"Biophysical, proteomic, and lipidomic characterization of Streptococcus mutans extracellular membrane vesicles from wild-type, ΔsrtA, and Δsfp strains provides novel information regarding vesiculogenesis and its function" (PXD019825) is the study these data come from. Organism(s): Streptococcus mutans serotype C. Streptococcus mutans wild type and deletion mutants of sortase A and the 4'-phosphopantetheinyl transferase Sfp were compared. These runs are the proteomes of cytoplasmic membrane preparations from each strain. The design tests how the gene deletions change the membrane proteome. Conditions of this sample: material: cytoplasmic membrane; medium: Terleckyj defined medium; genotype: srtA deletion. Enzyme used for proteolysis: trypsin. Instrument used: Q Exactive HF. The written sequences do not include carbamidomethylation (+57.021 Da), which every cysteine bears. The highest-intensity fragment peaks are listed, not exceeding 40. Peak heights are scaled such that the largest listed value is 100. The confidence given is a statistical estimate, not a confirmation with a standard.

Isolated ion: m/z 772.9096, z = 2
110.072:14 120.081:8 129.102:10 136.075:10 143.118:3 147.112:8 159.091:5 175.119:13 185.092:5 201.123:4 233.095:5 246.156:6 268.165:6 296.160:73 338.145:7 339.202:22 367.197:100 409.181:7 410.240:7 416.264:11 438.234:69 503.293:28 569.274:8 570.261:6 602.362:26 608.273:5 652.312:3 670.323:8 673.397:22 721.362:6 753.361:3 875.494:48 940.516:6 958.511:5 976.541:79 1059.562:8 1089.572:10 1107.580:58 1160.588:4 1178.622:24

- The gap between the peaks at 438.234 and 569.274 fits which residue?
  The gap is 131.040, which matches methionine (M), residue mass 131.040.

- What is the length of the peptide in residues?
  It contains 16 residues.

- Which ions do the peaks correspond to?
  175.119 y1 +R, 246.156 y2 +A, 416.264 y4 +GL, 503.293 y5 +S, 602.362 y6 +V, 673.397 y7 +A, 875.494 y9 +TT, 976.541 y10 +T, 1107.580 y11 +M, 1178.622 y12 +A, 296.160 b3 +(-17.03)-QIA, 367.197 b4 +A, 438.234 b5 +A, 569.274 b6 +M, 670.323 b7 +T, 1089.572 y11-H2O, 652.312 b7-H2O, 753.361 b8-H2O, 268.165 a3, 339.202 a4, 410.240 a5, 233.095 MT internal

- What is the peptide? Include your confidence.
  * (-17.03)-QIAAAMTTTAVSGLAR (99%)

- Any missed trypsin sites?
  Count: 0.